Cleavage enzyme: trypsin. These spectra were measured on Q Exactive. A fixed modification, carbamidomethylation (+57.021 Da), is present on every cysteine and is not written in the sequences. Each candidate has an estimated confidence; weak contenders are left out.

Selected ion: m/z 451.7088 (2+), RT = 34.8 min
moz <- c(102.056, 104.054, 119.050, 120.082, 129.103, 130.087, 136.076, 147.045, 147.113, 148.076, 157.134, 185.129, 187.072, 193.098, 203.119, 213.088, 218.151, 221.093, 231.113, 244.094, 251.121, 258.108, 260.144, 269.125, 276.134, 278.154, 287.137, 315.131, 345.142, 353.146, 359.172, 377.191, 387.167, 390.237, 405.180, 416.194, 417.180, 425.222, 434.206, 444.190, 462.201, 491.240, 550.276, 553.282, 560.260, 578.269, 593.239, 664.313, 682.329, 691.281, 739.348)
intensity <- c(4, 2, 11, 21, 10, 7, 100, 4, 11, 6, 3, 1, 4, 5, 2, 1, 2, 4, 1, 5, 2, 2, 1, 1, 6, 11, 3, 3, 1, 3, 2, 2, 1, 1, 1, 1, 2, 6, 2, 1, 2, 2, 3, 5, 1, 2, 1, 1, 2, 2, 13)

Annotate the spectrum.
147.113 → y1 +K
278.154 → y2 +M
425.222 → y3 +F
553.282 → y5 +GA
682.329 → y6 +E
739.348 → y7 +G
221.093 → b2 +YG
129.103 → y1-H2O
130.087 → y1-NH3
260.144 → y2-H2O
664.313 → y6-H2O
193.098 → a2
187.072 → internal-GE
244.094 → internal-GEG
258.108 → internal-EGA
276.134 → internal-GAF
315.131 → internal-GEGA
405.180 → internal-EGAF
102.056 → E immonium
104.054 → M immonium
120.082 → F immonium
136.076 → Y immonium

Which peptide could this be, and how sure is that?
1. YGEGAFMK, probability 99%

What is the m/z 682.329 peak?
mz=682.329; ion=y6; description=the last 6 residues (EGAFMK), charge 1+